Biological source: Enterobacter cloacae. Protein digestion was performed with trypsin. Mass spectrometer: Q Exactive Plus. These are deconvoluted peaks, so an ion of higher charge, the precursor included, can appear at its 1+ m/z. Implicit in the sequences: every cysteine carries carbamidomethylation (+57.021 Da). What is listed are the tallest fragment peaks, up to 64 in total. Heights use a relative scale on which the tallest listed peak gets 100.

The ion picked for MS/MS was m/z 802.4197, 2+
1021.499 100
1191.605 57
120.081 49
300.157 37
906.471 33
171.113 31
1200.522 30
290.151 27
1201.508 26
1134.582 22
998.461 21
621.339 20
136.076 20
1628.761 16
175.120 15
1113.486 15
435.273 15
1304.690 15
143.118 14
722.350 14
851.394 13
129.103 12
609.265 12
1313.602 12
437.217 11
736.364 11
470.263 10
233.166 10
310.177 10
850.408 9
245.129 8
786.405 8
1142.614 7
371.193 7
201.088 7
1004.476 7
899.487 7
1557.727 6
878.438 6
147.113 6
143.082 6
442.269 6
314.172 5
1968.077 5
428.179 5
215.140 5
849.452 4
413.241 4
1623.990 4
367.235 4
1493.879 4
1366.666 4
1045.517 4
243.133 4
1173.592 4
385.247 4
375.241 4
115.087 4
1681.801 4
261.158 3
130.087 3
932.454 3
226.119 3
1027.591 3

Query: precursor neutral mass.
1602.825 Da [(m/z − 1.00728) × 2].

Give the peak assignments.
mz,ion
175.120,y1
435.273,y3
621.339,y5
736.364,y6
849.452,y7
906.471,y8
1021.499,y9
1134.582,y10
1191.605,y11
1304.690,y12
171.113,b2
300.157,b3
413.241,b4
470.263,b5
1004.476,y9-NH3
1173.592,y11-H2O
143.118,a2
385.247,a4
442.269,a5
201.088,int AE
215.140,int EL-CO
243.133,int EL
314.172,int AEL
371.193,int AELG
120.081,imm F

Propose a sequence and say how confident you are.
VAELGIN[+0.9840]GLDADFLR, probability 99%

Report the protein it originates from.
Carbamoyl-phosphate synthase large chain (carB_1, A0A377M7S1), residues 28 to 42 (other genes whose proteins hold it: 1).